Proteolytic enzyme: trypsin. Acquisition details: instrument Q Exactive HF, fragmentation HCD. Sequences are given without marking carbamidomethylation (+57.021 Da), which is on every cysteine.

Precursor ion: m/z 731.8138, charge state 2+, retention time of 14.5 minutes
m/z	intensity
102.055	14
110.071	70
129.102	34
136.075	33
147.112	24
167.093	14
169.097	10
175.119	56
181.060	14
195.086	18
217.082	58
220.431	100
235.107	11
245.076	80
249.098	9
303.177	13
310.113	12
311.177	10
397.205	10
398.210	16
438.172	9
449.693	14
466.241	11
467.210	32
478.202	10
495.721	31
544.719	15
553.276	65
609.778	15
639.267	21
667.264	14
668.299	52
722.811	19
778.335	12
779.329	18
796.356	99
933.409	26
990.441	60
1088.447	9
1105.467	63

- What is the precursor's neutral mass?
  The calculation (m/z − 1.00728) × 2 returns 1461.613 Da.

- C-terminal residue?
  Arginine (R).

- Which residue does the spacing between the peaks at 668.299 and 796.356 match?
  gap=128.057; residue=glutamine (Q); residue mass=128.059

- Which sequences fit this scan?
  DEIDGHQDSYQR - 99%

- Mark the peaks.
  imm E = 102.055, imm H = 110.071, imm Y = 136.075, int GH-CO = 167.093, y1+ = 175.119, int GH = 195.086, a2+ = 217.082, b2+ = 245.076, y2+ = 303.177, int DGH = 310.113, int DGHQ = 438.172, y3+ = 466.241, y7++ = 467.210, y8++ = 495.721, y9-NH3++ = 544.719, y4+ = 553.276, y10++ = 609.778, a6+ = 639.267, b6+ = 667.264, y5+ = 668.299, precursor-H2O++ = 722.811, y6-NH3+ = 779.329, y6+ = 796.356, y7+ = 933.409, y8+ = 990.441, y9-NH3+ = 1088.447, y9+ = 1105.467

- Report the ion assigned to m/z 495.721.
  The peak at m/z 495.721 belongs to y8++, i.e. the last 8 residues (GHQDSYQR), charge 2+.

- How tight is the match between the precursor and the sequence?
  The calculated m/z is 731.8133, so the error is +0.7 ppm.

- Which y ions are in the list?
  y1, y2, y3, y4, y5, y6, y7, y8, y9 and y10.